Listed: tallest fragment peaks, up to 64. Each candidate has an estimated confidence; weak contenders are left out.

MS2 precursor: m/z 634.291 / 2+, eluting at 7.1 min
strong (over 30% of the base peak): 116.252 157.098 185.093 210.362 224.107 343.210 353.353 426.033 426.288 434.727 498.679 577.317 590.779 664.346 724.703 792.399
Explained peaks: 343.210: y3 +PAR, 577.317: y5 +AY, 664.346: y6 +S, 792.399: y8 +GA, 590.779: y12^2+, 185.093: b2 +SP, 224.107: b3-H2O, 157.098: a2
Putative peptide: SPGSM[Oxidation]GASAYPAR
Match confidence: high, 99%
Monoisotopic mass: 1266.5663 Da
Intensity explained: 61%
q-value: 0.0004
Protein match: Large ribosomal subunit protein uL3 (rplC, A0A4P9C888)
Taxon: Eubacterium maltosivorans
Residues the ladder does not order: G3-M5, G6-A7, A9-Y10, P11-R13

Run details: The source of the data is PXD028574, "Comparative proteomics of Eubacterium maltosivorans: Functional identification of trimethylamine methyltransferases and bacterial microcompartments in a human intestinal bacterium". The sample derives from Eubacterium maltosivorans. Cell pellets were sonicated, reduced (DTT), denatured (urea), alkylated (acrylamide), cleaned up by PAC on speedbeads, trypsin-digested overnight; peptides analysed by nanoLC-MS/MS on an Orbitrap Exploris 480. The sample: material: cells; medium: basal medium with 2.5 g/L peptone and 2.5 g/L yeast extract; treatment: betaine; dose: 20 mM; time: late exponential phase. Enzymatic digestion was performed using trypsin. Tandem mass spectra were obtained on Orbitrap Exploris 480 by means of HCD fragmentation.